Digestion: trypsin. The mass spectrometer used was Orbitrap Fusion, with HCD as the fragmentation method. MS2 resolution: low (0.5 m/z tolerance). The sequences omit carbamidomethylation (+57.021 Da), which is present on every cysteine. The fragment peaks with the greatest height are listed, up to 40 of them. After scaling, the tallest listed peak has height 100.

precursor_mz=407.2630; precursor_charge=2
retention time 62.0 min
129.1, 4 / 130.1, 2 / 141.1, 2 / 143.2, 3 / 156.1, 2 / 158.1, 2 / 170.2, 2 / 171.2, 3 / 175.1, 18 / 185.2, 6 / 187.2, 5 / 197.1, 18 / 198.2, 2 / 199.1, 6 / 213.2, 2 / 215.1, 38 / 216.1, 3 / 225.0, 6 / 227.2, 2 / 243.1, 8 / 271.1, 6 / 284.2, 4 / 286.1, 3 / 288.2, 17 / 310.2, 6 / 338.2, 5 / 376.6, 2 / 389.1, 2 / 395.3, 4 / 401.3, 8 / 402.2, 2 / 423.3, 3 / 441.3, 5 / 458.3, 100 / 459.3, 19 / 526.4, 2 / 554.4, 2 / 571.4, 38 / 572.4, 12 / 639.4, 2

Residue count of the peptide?
It has 7 residues.

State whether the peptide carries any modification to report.
No.

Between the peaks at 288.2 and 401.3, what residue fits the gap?
The distance between the peaks is 113.1, which fits the residue mass of leucine or isoleucine (L/I), 113.1.

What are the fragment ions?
{"175.1": "y1 +R", "288.2": "y2 +L", "401.3": "y3 +L", "458.3": "y4 +G", "571.4": "y5 +I", "243.1": "b2 +EL", "526.4": "b5 +IGL", "639.4": "b6 +L", "158.1": "y1-NH3", "271.1": "y2-NH3", "441.3": "y4-NH3", "554.4": "y5-NH3", "225.0": "b2-H2O", "338.2": "b3-H2O", "395.3": "b4-H2O", "215.1": "a2", "402.2": "y3 isotope", "459.3": "y4 isotope", "572.4": "y5 isotope"}

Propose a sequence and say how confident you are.
ELIGLLR 99%

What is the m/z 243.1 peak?
The signal at m/z 243.1 is annotated b2: the first 2 residues (EL), charge 1+.

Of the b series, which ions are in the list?
b2, b5 and b6.

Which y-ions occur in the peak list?
y1, y2, y3, y4 and y5.